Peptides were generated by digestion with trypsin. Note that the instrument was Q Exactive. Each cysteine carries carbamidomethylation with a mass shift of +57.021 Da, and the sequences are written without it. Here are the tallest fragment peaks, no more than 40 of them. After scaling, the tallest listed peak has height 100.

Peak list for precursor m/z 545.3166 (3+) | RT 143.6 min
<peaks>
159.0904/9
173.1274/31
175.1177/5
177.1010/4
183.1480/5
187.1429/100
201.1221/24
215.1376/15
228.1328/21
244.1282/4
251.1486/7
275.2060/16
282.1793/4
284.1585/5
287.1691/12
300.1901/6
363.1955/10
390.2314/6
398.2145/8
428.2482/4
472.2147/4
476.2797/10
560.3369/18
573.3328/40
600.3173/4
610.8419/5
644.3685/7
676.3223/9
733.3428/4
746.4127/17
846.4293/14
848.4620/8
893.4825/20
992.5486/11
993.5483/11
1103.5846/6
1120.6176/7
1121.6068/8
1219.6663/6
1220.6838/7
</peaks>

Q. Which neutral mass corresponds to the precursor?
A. Take the m/z, subtract 1.00728, multiply what remains by 3, and you get 1632.928 Da.

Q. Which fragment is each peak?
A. 275.2060 is y2 +KK, 390.2314 is y3 +D, 560.3369 is y5 +GL, 746.4127 is y6 +W, 893.4825 is y7 +F, 992.5486 is y8 +V, 1120.6176 is y9 +Q, 1219.6663 is y10 +V, 215.1376 is b2 +TL, 1103.5846 is y9-17, 284.1585 is b3-18, 187.1429 is a2, 173.1274 is internal LS-28, 201.1221 is internal LS, 228.1328 is internal VQ, 244.1282 is internal DK, 282.1793 is internal SIV-18, 300.1901 is internal SIV, 428.2482 is internal SIVQ, 472.2147 is internal WGLD, 159.0904 is Imm-W, 993.5483 is y8 13C

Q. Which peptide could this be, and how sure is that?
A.
  TLSIVQVFWGLDKK: 99%

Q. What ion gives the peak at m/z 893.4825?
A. The ion y7 accounts for m/z 893.4825: the last 7 residues (FWGLDKK), charge 1+.

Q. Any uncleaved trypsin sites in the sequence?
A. The count is 1, after K13.